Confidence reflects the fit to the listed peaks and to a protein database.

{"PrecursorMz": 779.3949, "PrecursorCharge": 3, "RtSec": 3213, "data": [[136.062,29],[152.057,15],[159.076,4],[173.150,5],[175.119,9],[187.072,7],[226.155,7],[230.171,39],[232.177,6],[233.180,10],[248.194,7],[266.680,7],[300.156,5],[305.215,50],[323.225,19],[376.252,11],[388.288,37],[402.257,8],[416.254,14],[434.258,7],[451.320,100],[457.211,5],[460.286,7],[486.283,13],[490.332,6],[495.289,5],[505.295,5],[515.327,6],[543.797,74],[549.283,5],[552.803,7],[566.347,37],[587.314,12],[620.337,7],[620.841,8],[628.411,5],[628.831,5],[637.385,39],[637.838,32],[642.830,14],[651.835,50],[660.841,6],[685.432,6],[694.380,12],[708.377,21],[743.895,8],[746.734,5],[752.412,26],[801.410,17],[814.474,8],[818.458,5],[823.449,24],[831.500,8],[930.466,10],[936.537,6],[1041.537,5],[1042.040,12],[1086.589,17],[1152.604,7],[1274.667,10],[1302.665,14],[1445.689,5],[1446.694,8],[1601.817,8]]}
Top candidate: [TMTpro]-ARLGEAS[Phospho]DSELADADK[TMTpro] [98%]
Monoisotopic mass: 2335.1554 Da
Precursor mass error: +3.2 ppm
Intensity explained: 64%
Species: Mus musculus
Precursor neutral mass: 2335.163 Da
Peak annotations:
internal GE-28 159.076
internal GE 187.072
b2^2 266.680
internal LGE 300.156
intact tag 305.215
b3^2 323.225
b1 376.252
b5^2 416.254
y1 451.320
b7-98^2 486.283
b2-17 515.327
b8-98^2 543.797
y2 566.347
b9-98^2 587.314
b3-17 628.411
y3 637.385
b10-98^2 651.835
b4-17 685.432
b11-98^2 708.377
b12-98^2 743.895
prec-98^3 746.734
y4 752.412
b13-98^2 801.410
b5-17 814.474
y5 823.449
b5 831.500
y6 936.537
b8-98 1086.589
y8 1152.604
b10-98 1302.665
b13-98 1601.817

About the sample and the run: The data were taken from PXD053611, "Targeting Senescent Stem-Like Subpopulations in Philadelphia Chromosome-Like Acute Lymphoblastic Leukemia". Source species: Mus musculus. Sample details: run type: fraction series; material: leukemia cells from xenograft; health: CRLF2-rearranged Ph-like B-cell acute lymphoblastic leukemia; treatment: ruxolitinib in vivo; extract: TiO2 phosphopeptide enrichment; mixed channels: ruxolitinib 0, 3, 7, 28, 56 days in two xenograft models; fraction: 11. The digestion used trypsin. Mass spectrometer: Q Exactive HF. Fragmentation method: HCD.